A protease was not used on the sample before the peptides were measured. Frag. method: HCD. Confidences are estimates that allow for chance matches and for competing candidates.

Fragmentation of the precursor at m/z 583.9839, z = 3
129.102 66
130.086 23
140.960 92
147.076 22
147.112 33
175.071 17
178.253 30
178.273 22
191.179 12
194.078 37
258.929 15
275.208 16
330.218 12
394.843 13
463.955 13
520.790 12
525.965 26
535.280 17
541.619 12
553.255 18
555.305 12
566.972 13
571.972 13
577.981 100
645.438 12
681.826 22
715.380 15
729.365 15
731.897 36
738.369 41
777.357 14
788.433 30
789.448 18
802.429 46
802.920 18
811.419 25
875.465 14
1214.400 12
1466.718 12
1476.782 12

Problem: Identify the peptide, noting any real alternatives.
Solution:
- SSISRKSEDDEKLKK - confident, 99%

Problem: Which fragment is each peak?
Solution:
| m/z | ion |
|---|---|
| 129.10 | y1-H2O+ |
| 130.09 | y1-NH3+ |
| 147.08 | a2+ |
| 147.11 | y1+ |
| 175.07 | b2+ |
| 275.21 | y2+ |
| 553.26 | b10++ |
| 577.98 | parent-H2O+++ |
| 645.44 | y5+ |
| 681.83 | b12++ |
| 729.37 | b13-H2O++ |
| 731.90 | y12++ |
| 738.37 | b13++ |
| 788.43 | y13++ |
| 802.43 | b14++ |
| 875.47 | b8+ |

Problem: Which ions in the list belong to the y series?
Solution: y1, y2, y5, y12 and y13.